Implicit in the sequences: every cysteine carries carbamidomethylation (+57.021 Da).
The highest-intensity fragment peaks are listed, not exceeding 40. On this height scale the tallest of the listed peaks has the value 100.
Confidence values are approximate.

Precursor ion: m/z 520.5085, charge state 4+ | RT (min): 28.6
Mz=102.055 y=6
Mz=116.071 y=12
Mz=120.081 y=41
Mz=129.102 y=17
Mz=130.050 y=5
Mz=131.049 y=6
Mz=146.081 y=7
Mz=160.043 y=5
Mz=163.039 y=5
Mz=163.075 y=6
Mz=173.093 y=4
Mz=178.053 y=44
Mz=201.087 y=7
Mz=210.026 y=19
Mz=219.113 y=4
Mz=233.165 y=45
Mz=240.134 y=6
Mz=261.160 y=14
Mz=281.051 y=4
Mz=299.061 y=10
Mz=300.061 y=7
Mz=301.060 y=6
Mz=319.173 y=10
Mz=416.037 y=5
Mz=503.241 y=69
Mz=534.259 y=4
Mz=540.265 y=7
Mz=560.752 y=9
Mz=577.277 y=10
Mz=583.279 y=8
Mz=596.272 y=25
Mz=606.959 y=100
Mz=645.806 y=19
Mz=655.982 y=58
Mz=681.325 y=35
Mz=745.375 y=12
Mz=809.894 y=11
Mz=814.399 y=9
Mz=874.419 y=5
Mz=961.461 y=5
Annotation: y3 +GSR (319.173); y9(2+) (503.241); y10(2+) +D (560.752); y11(2+) +A (596.272); y12(2+) +V (645.806); y13(2+) +A (681.325); y14(2+) +K (745.375); y15(2+) +E (809.894); y15(3+) (540.265); y16(2+) +E (874.419); y16(3+) (583.279); y17(3+) +A (606.959); y18(3+) +F (655.982); b2 +LF (261.160); a2 (233.165); internal AE-28 (173.093); internal AE (201.087); internal FA (219.113); Imm-E (102.055); Imm-F (120.081)
Likeliest peptide: LFAEEKAVADTRDQADGSR - very strong
Molecular formula: C86H139N27O33
Calculated mass: 2078.0029 Da
Error: +1.0 ppm
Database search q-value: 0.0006
Protein match: Polymeric immunoglobulin receptor (PIGR, P01833)

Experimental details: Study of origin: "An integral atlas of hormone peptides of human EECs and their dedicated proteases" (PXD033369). Species sampled: Homo sapiens. Conditions of this sample: genotype: CPE knockout. No digest: the peptides were measured without adding a protease. The instrument in this experiment was Orbitrap Exploris 480.